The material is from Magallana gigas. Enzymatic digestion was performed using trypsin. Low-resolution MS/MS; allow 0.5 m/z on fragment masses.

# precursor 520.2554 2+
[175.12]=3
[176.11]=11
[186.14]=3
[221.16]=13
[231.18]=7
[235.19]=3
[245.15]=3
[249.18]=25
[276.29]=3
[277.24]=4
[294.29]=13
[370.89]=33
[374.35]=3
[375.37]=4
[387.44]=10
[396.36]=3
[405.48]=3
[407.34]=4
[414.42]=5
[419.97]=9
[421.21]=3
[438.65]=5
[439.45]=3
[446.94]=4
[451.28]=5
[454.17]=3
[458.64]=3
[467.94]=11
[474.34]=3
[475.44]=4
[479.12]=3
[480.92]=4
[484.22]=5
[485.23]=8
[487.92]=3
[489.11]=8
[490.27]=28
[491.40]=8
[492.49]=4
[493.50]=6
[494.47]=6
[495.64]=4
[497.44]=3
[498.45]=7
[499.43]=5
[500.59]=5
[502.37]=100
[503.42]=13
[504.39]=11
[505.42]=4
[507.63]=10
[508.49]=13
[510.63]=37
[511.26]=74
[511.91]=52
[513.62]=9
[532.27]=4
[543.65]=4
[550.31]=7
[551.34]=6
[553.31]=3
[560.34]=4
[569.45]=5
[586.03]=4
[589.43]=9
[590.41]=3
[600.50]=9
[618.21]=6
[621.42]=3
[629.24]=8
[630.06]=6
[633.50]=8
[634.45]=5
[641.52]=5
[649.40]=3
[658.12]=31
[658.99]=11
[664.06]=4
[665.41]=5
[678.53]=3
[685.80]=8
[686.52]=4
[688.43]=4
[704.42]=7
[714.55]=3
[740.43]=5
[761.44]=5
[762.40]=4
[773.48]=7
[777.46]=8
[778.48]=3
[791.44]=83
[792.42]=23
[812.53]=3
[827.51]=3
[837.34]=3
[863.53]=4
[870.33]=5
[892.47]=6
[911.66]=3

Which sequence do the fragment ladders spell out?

With a charge of 2+, the precursor at m/z 520.2554 amounts to 1038.496 Da as a neutral molecule.

y series from the C-terminal end, starting value H2O + H+ (19.018):
y1 175.12: +156.10 = R
y3 375.37: +200.25 = a gap that may be A + E, or L/I + S, or T + V (this step gives no order)
y4 490.27: +114.90 = D
y5 589.43: +99.16 = V
y6 704.42: +114.99 = D
y7 791.44: +87.02 = S
y8 892.47: +101.03 = T
Gap from the last y ion to MH+: 147.03 = F

Starting from a proton (1.007), the b series reads from the N-terminus:
b2 249.18: +248.17 = a gap that may be F + T, or M(+15.99) + T (this step gives no order)
b4 451.28: +202.10 = a gap that may be A + M, or D + S, or T + T (this step gives no order)
b5 550.31: +99.03 = V
b6 665.41: +115.10 = D
Subtract the last b ion from the whole peptide (MH+, less water): 356.08 = a gap, not read here

Together the steps give FTSDVD[200.25 Da]R, with each open stretch written as its mass.

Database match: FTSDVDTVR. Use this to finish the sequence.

The gap of 200.25 is TV, calculated 200.116.
The whole peptide comes to 1038.498 Da, against 1038.496 measured.

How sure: 99%
Ion assignments:
mz,ion
175.12,y1
221.16,a2
231.18,b2-H2O
249.18,b2
375.37,y3
387.44,y7-H2O(2+)
451.28,b4
490.27,y4
491.40,y4 13C
511.26,precursor-H2O(2+)
532.27,b5-H2O
550.31,b5
589.43,y5
590.41,y5 13C
665.41,b6
704.42,y6
791.44,y7
792.42,y7 13C
892.47,y8